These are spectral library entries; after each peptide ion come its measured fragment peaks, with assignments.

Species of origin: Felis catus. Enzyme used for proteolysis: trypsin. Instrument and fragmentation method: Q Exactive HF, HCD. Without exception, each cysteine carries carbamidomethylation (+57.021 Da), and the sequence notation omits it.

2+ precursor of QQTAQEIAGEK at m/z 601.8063
84.045	48	imm E-H2O
84.081	45	imm K-NH3
86.097	24	imm L/I
101.071	31	a1
102.055	18	imm E
110.072	16	?
128.082	20	?
129.066	37	internal AG
129.102	100	y1-H2O
130.087	45	y1-NH3
136.076	10	?
145.097	12	internal TA-CO
146.092	24	?
147.113	90	y1
155.082	10	internal TA-H2O
173.092	11	internal TA
175.120	10	?
195.077	13	?
211.120	21	?
212.103	21	internal QT-H2O
213.087	13	?
223.072	11	?
227.102	11	?
228.134	11	?
230.113	9	internal QT
239.114	27	b2-H2O
240.096	56	b2-NH3
240.136	9	?
257.125	11	b2
258.106	20	?
258.142	23	y2-H2O
270.108	24	?
275.207	9	?
276.155	17	y2
285.156	13	?
323.135	31	?
324.118	16	?
329.146	9	internal AQE
333.177	45	y3
341.145	32	b3-NH3
359.193	23	?
366.177	11	?
371.193	9	internal QEI
394.172	11	?
395.196	16	?
404.214	62	y4
412.181	12	b4-NH3
416.214	67	?
430.192	10	internal TAQE
517.298	25	y5
539.262	9	b5-H2O
543.279	12	?
543.775	17	?
584.280	12	?
592.799	29	precursor-H2O 2+
646.341	25	y6
664.353	17	?
668.301	24	b6-H2O
669.294	10	?
757.374	21	y7-NH3
774.398	17	y7
781.389	10	b7-H2O
845.436	22	y8
946.487	26	y9
Est. probability: 0.99